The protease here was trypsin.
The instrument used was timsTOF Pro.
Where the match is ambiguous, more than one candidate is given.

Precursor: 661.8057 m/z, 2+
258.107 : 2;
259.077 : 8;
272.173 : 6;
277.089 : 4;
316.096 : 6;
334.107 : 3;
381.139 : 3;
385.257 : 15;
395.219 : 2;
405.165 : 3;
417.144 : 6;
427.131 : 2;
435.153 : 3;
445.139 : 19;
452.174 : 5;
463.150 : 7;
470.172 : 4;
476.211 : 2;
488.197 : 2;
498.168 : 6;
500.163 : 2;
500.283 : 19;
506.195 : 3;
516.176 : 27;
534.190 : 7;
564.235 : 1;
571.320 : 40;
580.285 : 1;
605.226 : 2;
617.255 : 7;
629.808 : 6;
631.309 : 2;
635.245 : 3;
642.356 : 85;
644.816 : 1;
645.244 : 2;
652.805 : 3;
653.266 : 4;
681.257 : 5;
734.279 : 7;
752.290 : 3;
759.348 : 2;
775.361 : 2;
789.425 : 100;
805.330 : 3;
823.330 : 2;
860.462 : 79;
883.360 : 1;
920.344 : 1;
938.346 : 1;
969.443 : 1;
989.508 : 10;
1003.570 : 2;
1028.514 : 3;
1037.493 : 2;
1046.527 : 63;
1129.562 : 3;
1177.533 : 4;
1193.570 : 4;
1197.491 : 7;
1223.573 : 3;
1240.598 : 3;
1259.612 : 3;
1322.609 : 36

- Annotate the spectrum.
  y2 +PR (272.17), y3 +I (385.26), y4 +D (500.28), y5 +A (571.32), y6 +A (642.36), y7 +F (789.43), y7²⁺ (395.22), y8 +A (860.46), y9 +E (989.51), y10 +G (1046.53), y11 +M[Oxidation] (1193.57), b2 +EM[Oxidation] (277.09), b3 +G (334.11), b4 +E (463.15), b5 +A (534.19), b6 +F (681.26), b7 +A (752.29), b8 +A (823.33), b9 +D (938.35), y10-H2O (1028.51), y11-CH4SO (1129.56), b2-H2O (259.08), b3-H2O (316.10), b4-H2O (445.14), b5-H2O (516.18), b6-CH4SO (617.26), b7-H2O (734.28), b8-H2O (805.33), b9-H2O (920.34), a4 (435.15), a5 (506.20), precursor-CH4SO²⁺ (629.81), precursor-H2O²⁺ (652.81), precursor (1322.61), int GEA (258.11)

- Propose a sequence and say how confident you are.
  EM[Oxidation]GEAFAADIPR, firm

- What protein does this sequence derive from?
  AP-2 complex subunit alpha-1 (Ap2a1, P17426), residues 142 to 153.

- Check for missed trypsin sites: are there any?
  Count: 0.